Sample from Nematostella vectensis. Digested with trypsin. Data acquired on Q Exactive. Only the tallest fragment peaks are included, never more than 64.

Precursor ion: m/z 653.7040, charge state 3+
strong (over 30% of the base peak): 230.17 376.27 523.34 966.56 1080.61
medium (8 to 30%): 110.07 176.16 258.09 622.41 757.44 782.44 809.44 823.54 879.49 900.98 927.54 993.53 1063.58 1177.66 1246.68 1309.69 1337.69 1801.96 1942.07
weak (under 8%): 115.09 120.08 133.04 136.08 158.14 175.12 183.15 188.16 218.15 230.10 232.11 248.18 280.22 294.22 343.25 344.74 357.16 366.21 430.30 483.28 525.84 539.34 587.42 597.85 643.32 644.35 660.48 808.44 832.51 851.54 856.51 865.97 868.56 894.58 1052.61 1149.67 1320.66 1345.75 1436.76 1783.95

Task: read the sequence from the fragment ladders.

Precursor m/z 653.7040 at 3+ works out to 1958.090 Da neutral mass.

y series, reading in from the C-terminus, initial value water plus a proton (19.018):
y1 376.27: +357.25 = K(+229.16)
y2 523.34: +147.07 = F
y3 622.41: +99.07 = V
y4 782.44: +160.03 = C(+57.02)
y5 879.49: +97.05 = P
y6 993.53: +114.04 = N
The whole peptide (MH+) lies 965.57 above the last y ion, matching a gap (residues unknown)

Here is the b series, read from the N-terminus and starting from a proton (1.007):
b1 587.42: +586.41 = K(+229.16) with the terminal +229.16
b3 851.54: +264.12 = a mass that would fit T + Y
b4 966.56: +115.02 = D
b5 1080.61: +114.05 = N
b6 1177.66: +97.05 = P
b7 1337.69: +160.03 = C(+57.02)
b8 1436.76: +99.07 = V
Step from the last b ion to MH+ less water: 504.33 = a mass that would fit F + K(+229.16)

From these steps alone: [TMT6plex]-K[TMT6plex][264.12 Da]DNPC[Carbamidomethyl]VFK[TMT6plex].

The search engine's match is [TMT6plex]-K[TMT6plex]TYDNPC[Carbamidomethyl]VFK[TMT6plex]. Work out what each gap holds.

TY accounts for the 264.12 gap (calc. 264.111).
The whole peptide comes to 1958.090 Da, against 1958.090 measured.

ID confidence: almost certain
Assignments: 376.27 [y1], 523.34 [y2], 622.41 [y3], 782.44 [y4], 879.49 [y5], 993.53 [y6], 587.42 [b1], 294.22 [b1 2+], 344.74 [b2 2+], 851.54 [b3], 966.56 [b4], 1080.61 [b5], 1177.66 [b6], 1337.69 [b7], 1436.76 [b8], 1063.58 [b5-NH3], 1320.66 [b7-NH3], 660.48 [a2], 823.54 [a3], 1052.61 [a5], 1149.67 [a6], 1309.69 [a7], 230.10 [internal PC[Carbamidomethyl]-CO], 258.09 [internal PC[Carbamidomethyl]], 357.16 [internal PC[Carbamidomethyl]V], 120.08 [F immonium], 133.04 [C(cam) immonium], 136.08 [Y immonium], 230.17 [intact tag]